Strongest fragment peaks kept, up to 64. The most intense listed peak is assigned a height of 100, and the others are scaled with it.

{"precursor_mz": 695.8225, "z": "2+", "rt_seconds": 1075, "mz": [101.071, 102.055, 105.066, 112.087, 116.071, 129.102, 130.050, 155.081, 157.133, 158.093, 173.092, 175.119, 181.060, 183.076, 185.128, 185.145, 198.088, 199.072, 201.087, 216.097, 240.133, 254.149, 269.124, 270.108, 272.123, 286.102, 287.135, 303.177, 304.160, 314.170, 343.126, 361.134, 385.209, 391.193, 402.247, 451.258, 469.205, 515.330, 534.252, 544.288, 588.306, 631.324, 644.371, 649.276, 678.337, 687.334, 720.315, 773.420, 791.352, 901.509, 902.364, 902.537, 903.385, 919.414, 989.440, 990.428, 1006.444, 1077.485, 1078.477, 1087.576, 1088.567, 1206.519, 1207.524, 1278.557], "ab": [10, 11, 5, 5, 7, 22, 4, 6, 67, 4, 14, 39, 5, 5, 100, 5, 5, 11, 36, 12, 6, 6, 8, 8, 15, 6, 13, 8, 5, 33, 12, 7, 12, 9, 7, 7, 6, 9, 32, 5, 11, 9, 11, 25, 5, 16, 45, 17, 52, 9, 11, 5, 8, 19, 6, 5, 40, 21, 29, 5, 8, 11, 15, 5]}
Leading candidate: LAEASQAADE[+14.0157]SER
Posterior probability: 0.90
Not ruled out: none
Mods: methylation on E10 | Elemental formula: C55H91N17O25 | Theoretical neutral mass: 1389.6372 Da | Cleavages seen: 11 of 12 | Protein match: Eukaryotic translation initiation factor 5B isoform X1 (LOC103506877, A0A3Q0IMY8) | Location: 486-498 | Organism: Diaphorina citri | Neutral mass: 1389.630 Da
Identified fragments: Q immonium at 101.071; E immonium at 102.055; R-NH3 immonium at 112.087; a2 at 157.133; y1-NH3 at 158.093; internal AE-CO at 173.092; y1 at 175.119; internal AE-H2O at 183.076; b2 at 185.128; internal SQ-H2O at 198.088; internal AE at 201.087; internal SQ at 216.097; internal AEA at 272.123; y2-NH3 at 287.135; y2 at 304.160; b3 at 314.170; b4 at 385.209; y3 at 391.193; y4 at 534.252; y5 at 649.276; y6 at 720.315; y7 at 791.352; y8 at 919.414; y9 at 1006.444; y10 at 1077.485; y11 at 1206.519; y11+i at 1207.524

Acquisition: The sample material stems from Diaphorina citri. The study compares protein profiles of blue and non-blue (gray and yellow) color morphs of the Asian citrus psyllid, which differ in flight capacity and in how efficiently they transmit the Huanglongbing-associated bacterium. It also asks how infection with that bacterium changes the abundance of immunity-related proteins in each morph. Cleavage enzyme: trypsin. Acquisition instrument: Q Exactive.